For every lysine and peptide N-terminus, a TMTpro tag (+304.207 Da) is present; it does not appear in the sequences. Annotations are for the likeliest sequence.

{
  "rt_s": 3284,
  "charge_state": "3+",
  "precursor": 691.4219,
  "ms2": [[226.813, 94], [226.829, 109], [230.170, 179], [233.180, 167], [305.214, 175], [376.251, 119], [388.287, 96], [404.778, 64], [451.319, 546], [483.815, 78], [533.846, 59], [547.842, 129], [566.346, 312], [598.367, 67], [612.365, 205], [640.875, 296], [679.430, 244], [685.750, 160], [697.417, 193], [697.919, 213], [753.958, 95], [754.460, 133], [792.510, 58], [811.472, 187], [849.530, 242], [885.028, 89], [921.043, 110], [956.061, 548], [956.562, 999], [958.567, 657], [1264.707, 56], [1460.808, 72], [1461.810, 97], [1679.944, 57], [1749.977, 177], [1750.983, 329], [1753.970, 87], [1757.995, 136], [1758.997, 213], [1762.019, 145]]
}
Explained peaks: y1 at 451.319, y2 at 566.346, y3 at 679.430, y4 at 792.510, y5 at 849.530, y9 at 1264.707, b1 at 376.251, b2(2+) at 404.778, b4(2+) at 483.815, b5(2+) at 547.842, b6(2+) at 612.365, b7(2+) at 640.875, b8(2+) at 697.417, b9(2+) at 753.958, b10(2+) at 811.472, parent-NH3(3+) at 685.750, cleaved tag at 305.214, b8(2+) isotope at 697.919, b9(2+) isotope at 754.460
Candidates:
- AKGTQEGLLDK (prob. 99%)
Modifications: only the fixed ones | Elemental formula: C73[13C]21H161N17[15N]6O27 | Monoisotopic mass: 2071.2459 Da | Precursor error: -1.0 ppm | Matched intensity: 44% | Bond coverage: 9 of 10 | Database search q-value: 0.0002 | Source protein: Methylisocitrate lyase (Bd2502, Q6MKA5) | Residues: 260-270 | Protein's organism: Bdellovibrio bacteriovorus | Neutral mass: 2071.244 Da

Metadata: The sample derives from Bdellovibrio bacteriovorus HD100. Experimental condition: strain: HD100 and K-12 MG1655; material: cell pellet; genotype: wild type; medium: Ca/HEPES buffer. The protein sample was treated with trypsin for digestion. Which instrument? Orbitrap Fusion Lumos.